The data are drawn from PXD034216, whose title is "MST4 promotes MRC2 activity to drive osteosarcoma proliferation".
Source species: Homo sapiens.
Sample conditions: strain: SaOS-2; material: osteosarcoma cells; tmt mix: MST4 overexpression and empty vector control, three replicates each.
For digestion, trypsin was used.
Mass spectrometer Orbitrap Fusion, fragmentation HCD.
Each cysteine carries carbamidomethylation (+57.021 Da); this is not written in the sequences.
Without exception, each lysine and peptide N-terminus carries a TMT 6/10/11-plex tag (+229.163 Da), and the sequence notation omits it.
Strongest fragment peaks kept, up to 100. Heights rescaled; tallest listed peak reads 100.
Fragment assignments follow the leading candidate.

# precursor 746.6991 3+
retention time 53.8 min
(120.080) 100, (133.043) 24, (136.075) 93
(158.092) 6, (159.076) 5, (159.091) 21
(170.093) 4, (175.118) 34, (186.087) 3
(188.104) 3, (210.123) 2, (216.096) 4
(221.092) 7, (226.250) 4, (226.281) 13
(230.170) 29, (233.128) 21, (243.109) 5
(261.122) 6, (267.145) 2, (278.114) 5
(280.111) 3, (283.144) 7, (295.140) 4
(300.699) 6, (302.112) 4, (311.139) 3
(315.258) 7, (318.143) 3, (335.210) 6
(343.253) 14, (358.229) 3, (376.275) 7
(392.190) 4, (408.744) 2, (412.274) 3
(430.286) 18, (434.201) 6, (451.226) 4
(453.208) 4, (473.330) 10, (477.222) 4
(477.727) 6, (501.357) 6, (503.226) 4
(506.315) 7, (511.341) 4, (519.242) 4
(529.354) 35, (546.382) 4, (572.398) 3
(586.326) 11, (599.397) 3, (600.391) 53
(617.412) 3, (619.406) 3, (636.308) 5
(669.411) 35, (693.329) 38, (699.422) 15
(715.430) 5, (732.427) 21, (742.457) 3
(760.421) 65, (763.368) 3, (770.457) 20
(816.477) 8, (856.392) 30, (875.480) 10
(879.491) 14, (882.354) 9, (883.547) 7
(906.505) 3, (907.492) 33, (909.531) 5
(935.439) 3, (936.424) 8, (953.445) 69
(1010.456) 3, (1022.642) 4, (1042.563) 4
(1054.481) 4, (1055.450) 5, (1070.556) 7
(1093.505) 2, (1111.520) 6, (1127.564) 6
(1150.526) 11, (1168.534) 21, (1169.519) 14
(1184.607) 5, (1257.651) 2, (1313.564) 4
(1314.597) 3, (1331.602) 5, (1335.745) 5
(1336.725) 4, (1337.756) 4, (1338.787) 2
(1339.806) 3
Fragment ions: [(175.118, "y1 +R"), (451.226, "y3 +FE"), (636.308, "y5 +GQ"), (693.329, "y6 +G"), (856.392, "y7 +Y"), (953.445, "y8 +P"), (477.222, "y8^2"), (1054.481, "y9 +T"), (1111.520, "y10 +G"), (1168.534, "y11 +G"), (1331.602, "y12 +Y"), (343.253, "b1 +L"), (430.286, "b2 +S"), (529.354, "b3 +V"), (600.391, "b4 +A"), (760.421, "b5 +C"), (907.492, "b6 +F"), (1070.556, "b7 +Y"), (1127.564, "b8 +G"), (1184.607, "b9 +G"), (158.092, "y1-17"), (434.201, "y3-17"), (935.439, "y8-18"), (936.424, "y8-17"), (519.242, "y9-17^2"), (1093.505, "y10-18"), (1150.526, "y11-18"), (412.274, "b2-18"), (511.341, "b3-18"), (315.258, "a1"), (501.357, "a3"), (572.398, "a4"), (732.427, "a5"), (879.491, "a6"), (1042.563, "a7"), (159.076, "int. GT"), (186.087, "int. GQ"), (216.096, "int. GGT"), (221.092, "int. YG"), (233.128, "int. PY-28"), (243.109, "int. GGQ"), (261.122, "int. PY"), (278.114, "int. YGG"), (283.144, "int. FY-28"), (311.139, "int. FY"), (318.143, "int. PYG"), (503.226, "int. PYGGQ"), (120.080, "immonium F"), (133.043, "immonium C(cam)"), (136.075, "immonium Y"), (230.170, "whole tag")]
Rank 1: LSVACFYGGTPYGGQFER - 99%
Elemental formula: C99[13C]4H149N24[15N]O29S
Precursor error: -1.1 ppm
Matched intensity: 74%
Bonds covered: 15 of 17
Source protein: Nucleolar RNA helicase 2 (DDX21, Q9NR30)
Residues: 287-304
Protein's organism: Homo sapiens
Order taken from the database: G14-Q15, F16-E17